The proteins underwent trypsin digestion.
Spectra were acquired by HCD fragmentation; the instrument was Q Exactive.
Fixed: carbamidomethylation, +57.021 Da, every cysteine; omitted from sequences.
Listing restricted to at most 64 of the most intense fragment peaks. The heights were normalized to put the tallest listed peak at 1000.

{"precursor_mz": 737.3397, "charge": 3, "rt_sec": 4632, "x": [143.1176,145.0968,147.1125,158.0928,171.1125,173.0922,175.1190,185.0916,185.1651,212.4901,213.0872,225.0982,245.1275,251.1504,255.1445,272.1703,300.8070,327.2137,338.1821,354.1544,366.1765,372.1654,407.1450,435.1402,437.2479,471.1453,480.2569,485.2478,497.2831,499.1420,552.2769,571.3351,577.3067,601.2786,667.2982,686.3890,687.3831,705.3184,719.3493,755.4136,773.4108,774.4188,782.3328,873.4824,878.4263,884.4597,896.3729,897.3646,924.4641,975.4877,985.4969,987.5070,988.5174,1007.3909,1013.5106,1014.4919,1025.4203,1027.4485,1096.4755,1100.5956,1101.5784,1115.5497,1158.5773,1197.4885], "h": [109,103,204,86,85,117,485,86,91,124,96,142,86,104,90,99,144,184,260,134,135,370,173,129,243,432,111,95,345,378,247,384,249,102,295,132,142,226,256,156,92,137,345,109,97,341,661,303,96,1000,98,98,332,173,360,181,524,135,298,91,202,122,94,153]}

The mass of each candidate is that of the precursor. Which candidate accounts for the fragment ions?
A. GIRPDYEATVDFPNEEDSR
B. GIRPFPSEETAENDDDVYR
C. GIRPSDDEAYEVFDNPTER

Choose B, GIRPFPSEETAENDDDVYR. Matched b and y fragment ions: 3 for A, 15 for B and 4 for C.

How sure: very strong
Peaks accounted for: [(143.1176, "a2+"), (145.0968, "int(TA-CO)"), (158.0928, "y1-NH3+"), (171.1125, "b2+"), (173.0922, "int(TA)"), (175.1190, "y1+"), (185.0916, "int(PS)"), (245.1275, "int(PF)"), (327.2137, "b3+"), (338.1821, "y2+"), (437.2479, "y3+"), (552.2769, "y4+"), (571.3351, "b5+"), (667.2982, "y5+"), (755.4136, "b7+"), (782.3328, "y6+"), (884.4597, "b8+"), (896.3729, "y7+"), (1007.3909, "y8-H2O+"), (1013.5106, "b9+"), (1025.4203, "y8+"), (1197.4885, "y10+")]